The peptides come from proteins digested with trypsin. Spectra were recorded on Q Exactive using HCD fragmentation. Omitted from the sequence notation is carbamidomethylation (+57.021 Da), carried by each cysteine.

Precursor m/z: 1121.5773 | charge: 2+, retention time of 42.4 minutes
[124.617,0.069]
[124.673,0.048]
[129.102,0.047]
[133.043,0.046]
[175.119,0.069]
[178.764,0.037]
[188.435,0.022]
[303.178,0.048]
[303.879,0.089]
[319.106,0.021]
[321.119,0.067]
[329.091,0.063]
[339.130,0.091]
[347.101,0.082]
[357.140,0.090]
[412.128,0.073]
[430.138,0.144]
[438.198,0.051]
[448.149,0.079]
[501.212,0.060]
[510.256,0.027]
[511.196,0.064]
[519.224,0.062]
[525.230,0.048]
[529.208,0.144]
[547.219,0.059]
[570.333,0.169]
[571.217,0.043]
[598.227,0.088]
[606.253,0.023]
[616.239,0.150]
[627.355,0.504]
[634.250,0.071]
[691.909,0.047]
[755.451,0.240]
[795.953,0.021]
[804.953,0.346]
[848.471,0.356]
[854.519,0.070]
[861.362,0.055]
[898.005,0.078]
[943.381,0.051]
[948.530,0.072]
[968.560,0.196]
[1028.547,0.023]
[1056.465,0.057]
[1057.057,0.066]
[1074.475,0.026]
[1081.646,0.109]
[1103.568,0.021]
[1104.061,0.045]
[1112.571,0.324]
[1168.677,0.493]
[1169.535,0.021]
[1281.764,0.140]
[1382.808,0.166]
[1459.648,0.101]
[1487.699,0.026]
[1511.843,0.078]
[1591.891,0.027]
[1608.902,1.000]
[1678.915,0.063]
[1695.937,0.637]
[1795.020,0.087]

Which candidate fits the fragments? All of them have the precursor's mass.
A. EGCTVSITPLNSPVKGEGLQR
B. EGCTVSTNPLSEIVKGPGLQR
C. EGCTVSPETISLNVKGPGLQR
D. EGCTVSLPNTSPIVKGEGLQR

Candidate C, EGCTVSPETISLNVKGPGLQR.

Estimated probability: 99%
Ions assigned: [(175.119, "y1"), (303.178, "y2"), (570.333, "y5"), (627.355, "y6"), (755.451, "y7"), (854.519, "y8"), (968.560, "y9"), (1081.646, "y10"), (1168.677, "y11"), (1281.764, "y12"), (1382.808, "y13"), (691.909, "y13²⁺"), (1511.843, "y14"), (1608.902, "y15"), (804.953, "y15²⁺"), (1695.937, "y16"), (848.471, "y16²⁺"), (1795.020, "y17"), (898.005, "y17²⁺"), (948.530, "y18²⁺"), (1028.547, "y19²⁺"), (1057.057, "y20²⁺"), (347.101, "b3"), (448.149, "b4"), (547.219, "b5"), (634.250, "b6"), (1074.475, "b10"), (1487.699, "b14"), (1591.891, "y15-NH3"), (795.953, "y15-H2O²⁺"), (1678.915, "y16-NH3"), (329.091, "b3-H2O"), (430.138, "b4-H2O"), (529.208, "b5-H2O"), (616.239, "b6-H2O"), (943.381, "b9-H2O"), (1056.465, "b10-H2O"), (319.106, "a3"), (519.224, "a5"), (606.253, "a6"), (1112.571, "precursor-H2O²⁺"), (133.043, "immonium C(cam)")]